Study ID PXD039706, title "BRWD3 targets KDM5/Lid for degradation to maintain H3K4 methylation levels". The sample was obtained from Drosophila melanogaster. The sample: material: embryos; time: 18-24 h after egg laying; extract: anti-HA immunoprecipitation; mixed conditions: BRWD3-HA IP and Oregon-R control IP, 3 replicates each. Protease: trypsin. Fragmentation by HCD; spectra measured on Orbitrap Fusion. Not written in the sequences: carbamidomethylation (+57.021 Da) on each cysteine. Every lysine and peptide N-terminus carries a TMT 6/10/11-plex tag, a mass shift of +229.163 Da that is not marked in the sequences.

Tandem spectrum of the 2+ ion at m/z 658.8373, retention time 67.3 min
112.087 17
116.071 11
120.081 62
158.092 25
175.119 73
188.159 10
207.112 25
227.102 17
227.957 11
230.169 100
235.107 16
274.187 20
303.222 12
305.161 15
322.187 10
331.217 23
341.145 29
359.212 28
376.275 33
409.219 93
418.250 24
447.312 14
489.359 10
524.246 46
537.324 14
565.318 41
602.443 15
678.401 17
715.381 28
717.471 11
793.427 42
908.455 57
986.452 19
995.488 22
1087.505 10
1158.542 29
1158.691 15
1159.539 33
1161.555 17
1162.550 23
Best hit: TSFLDDSFR, 0.99
PTMs: only the fixed ones | Calculated mass: 1315.6611 Da | From protein: Dynein heavy chain, cytoplasmic (Dhc64C, P37276) | Protein's organism: Drosophila melanogaster
Identified fragments:
112.087,immonium R-NH3
120.081,immonium F
158.092,y1-NH3
175.119,y1
207.112,internal SF-CO
230.169,whole tag
235.107,internal SF
303.222,a1
305.161,y2-NH3
322.187,y2
331.217,b1
409.219,y3
418.250,b2
524.246,y4
537.324,a3
565.318,b3
678.401,b4
793.427,b5
908.455,b6
986.452,y8
995.488,b7